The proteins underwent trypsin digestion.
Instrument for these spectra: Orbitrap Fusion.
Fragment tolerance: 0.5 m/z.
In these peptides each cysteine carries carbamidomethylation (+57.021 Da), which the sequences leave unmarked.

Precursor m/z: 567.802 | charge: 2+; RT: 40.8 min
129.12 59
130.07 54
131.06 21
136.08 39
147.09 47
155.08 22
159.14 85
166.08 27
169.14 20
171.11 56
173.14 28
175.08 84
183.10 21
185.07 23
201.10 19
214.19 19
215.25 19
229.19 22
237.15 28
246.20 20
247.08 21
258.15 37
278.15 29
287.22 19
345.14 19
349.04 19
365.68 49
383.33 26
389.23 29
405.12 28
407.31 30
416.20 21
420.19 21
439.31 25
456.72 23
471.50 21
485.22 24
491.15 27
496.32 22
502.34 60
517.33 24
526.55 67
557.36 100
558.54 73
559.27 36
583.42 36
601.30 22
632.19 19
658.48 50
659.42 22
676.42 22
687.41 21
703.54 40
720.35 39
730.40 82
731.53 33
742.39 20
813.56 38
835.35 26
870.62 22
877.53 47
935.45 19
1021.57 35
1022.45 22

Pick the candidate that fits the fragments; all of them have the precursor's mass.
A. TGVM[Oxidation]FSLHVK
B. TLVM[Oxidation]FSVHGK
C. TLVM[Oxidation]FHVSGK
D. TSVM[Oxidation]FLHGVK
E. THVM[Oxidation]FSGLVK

Select A (TGVM[Oxidation]FSLHVK). Number of matched b and y ions: 13 for A, 3 for B, 3 for C, 3 for D and 6 for E.

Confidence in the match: confident
Matched peaks: {"y1 +K": 147.09, "y2 +V": 246.20, "y3 +H": 383.33, "y4 +L": 496.32, "y5 +S": 583.42, "y6 +F": 730.40, "y6(2+)": 365.68, "y7 +M[Oxidation]": 877.53, "y7(2+)": 439.31, "y9(2+) +GV": 517.33, "b2 +TG": 159.14, "b3 +V": 258.15, "b4 +M[Oxidation]": 405.12, "y1-H2O": 129.12, "y2-NH3": 229.19, "y6 isotope": 731.53}